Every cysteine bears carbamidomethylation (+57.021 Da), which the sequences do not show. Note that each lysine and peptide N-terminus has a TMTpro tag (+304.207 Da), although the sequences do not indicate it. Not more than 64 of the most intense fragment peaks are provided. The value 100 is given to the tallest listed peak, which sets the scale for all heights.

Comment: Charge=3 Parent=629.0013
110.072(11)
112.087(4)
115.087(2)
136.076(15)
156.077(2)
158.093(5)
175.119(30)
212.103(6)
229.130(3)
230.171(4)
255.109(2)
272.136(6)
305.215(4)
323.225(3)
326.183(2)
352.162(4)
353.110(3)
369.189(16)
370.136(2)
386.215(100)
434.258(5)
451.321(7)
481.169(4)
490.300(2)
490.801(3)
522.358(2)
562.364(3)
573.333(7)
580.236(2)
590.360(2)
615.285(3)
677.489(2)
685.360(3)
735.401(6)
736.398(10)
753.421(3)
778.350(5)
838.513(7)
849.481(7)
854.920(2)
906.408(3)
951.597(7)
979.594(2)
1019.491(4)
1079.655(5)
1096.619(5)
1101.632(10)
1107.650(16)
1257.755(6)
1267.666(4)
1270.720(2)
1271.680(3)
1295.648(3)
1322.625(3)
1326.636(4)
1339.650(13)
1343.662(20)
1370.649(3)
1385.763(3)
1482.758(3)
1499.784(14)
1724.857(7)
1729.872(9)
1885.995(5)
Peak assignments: 386.215 (y(3)); 175.119 (y(1)); 1107.650 (b(6)); 369.189 (y(3)-NH3); 136.076 (imm. Y); 1499.784 (b(9)); 736.398 (b(3)-NH3); 573.333 (b(2)-NH3); 849.481 (b(4)-NH3); 951.597 (a(5)); 272.136 (y(2)-NH3); 212.103 (internal PN); 1079.655 (a(6)); 158.093 (y(1)-NH3); 778.350 (y(6)); 112.087 (imm. R-NH3); 1019.491 (y(8)); 305.215 (cleaved tag); 753.421 (b(3)); 1295.648 (y(10)); 906.408 (y(7)); 562.364 (a(2)); 1482.758 (b(9)-NH3); 615.285 (y(5)); 490.801 (b(5)++ M+1); 979.594 (b(5)); 590.360 (b(2)); 490.300 (b(5)++); 1270.720 (b(7))
Ranking:
- REYLLQYNDPNR (very strong)
Mods: only the fixed ones | Calculated monoisotopic mass: 1883.9815 Da | Cleavages seen: 8 of 11 | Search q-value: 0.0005 | Source protein: NADH dehydrogenase [ubiquinone] 1 beta subcomplex subunit 4 (NDUFB4, O95168)

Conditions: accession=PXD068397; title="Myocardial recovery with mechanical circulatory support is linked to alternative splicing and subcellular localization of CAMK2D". Sample organism: Homo sapiens. The peptides result from digestion with trypsin. Spectra were acquired on Q Exactive HF-X. These are deconvoluted peaks, so an ion of higher charge, the precursor included, can appear at its 1+ m/z.